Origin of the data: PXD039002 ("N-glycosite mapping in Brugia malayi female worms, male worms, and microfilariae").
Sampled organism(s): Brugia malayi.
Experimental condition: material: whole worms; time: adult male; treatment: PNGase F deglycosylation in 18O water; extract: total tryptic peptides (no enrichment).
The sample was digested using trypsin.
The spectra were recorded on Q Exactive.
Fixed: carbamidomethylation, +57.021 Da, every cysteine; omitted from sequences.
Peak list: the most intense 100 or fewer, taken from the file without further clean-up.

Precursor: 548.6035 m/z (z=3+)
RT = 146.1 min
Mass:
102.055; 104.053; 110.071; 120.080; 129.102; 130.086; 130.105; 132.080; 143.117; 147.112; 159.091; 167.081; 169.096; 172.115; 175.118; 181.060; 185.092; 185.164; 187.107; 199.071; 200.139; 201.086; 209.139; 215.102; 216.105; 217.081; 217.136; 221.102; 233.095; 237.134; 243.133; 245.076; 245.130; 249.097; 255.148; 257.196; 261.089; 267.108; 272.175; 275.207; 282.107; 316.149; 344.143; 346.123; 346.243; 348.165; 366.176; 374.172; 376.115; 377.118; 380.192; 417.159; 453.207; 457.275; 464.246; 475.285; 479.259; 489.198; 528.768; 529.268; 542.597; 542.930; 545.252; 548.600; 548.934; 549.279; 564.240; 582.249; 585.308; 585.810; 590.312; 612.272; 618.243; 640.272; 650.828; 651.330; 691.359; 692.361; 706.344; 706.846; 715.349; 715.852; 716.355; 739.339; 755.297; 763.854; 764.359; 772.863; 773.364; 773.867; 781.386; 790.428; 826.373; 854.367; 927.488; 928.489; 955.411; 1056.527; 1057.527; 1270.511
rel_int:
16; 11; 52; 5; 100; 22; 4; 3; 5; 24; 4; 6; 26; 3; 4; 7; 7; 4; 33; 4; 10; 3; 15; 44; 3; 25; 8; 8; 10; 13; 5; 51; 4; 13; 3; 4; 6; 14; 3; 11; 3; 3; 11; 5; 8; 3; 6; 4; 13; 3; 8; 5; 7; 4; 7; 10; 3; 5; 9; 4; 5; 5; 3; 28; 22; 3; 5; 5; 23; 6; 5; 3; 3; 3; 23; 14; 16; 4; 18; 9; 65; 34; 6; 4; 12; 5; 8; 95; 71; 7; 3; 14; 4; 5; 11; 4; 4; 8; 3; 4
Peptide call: VDEMLEHVTDEAKK
ID confidence: almost certain, 99%
Mods: none | Formula: C69H114N18O26S | Monoisotopic mass: 1642.7872 Da | Mass error: +0.9 ppm | Cleavages seen: 13 of 13 | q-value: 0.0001
Peaks accounted for:
m/z 102.055: imm E
m/z 104.053: imm M
m/z 110.071: imm H
m/z 129.102: y1-H2O
m/z 130.086: y1-NH3
m/z 130.105: y1-H2O isotope
m/z 147.112: y1
m/z 187.107: a2
m/z 199.071: internal-TD-H2O
m/z 200.139: internal-AK
m/z 201.086: internal-EA
m/z 209.139: internal-HV-CO
m/z 215.102: b2
m/z 216.105: b2 isotope
m/z 217.081: internal-TD
m/z 217.136: internal-ML-CO
m/z 233.095: internal-EM-CO
m/z 237.134: internal-HV
m/z 243.133: internal-LE
m/z 245.076: internal-DE
m/z 245.130: internal-ML
m/z 249.097: internal-EH-H2O
m/z 257.196: y2-H2O
m/z 261.089: internal-EM
m/z 267.108: internal-EH
m/z 275.207: y2
m/z 316.149: a3
m/z 344.143: b3
m/z 346.123: internal-TDE
m/z 346.243: y3
m/z 348.165: internal-EHV-H2O
m/z 366.176: internal-EHV
m/z 374.172: internal-EML
m/z 376.115: internal-DEM
m/z 377.118: internal-DEM isotope
m/z 380.192: internal-LEH
m/z 417.159: internal-TDEA
m/z 453.207: internal-HVTD
m/z 457.275: y4-H2O
m/z 464.246: y8 2+
m/z 475.285: y4
m/z 479.259: internal-LEHV
m/z 489.198: internal-DEML
m/z 528.768: y9 2+
m/z 529.268: y9 2+ isotope
m/z 542.597: precursor-H2O 3+
m/z 542.930: precursor-H2O 3+ isotope
m/z 548.600: precursor 3+
m/z 548.934: precursor 3+ isotope
m/z 585.308: y10 2+
m/z 585.810: y10 2+ isotope
m/z 590.312: y5
m/z 650.828: y11 2+
m/z 651.330: y11 2+ isotope
m/z 691.359: y6
m/z 692.361: y6 isotope
m/z 706.344: y12-H2O 2+
m/z 706.846: y12-H2O 2+ isotope
m/z 715.349: y12 2+
m/z 715.852: y12 2+ isotope
m/z 716.355: y12 2+ 2nd isotope
m/z 763.854: y13-H2O 2+
m/z 764.359: y13-H2O 2+ isotope
m/z 772.863: y13 2+
m/z 773.364: y13 2+ isotope
m/z 773.867: y13 2+ 2nd isotope
m/z 790.428: y7
m/z 826.373: a7
m/z 854.367: b7
m/z 927.488: y8
m/z 928.489: y8 isotope
m/z 1056.527: y9
m/z 1057.527: y9 isotope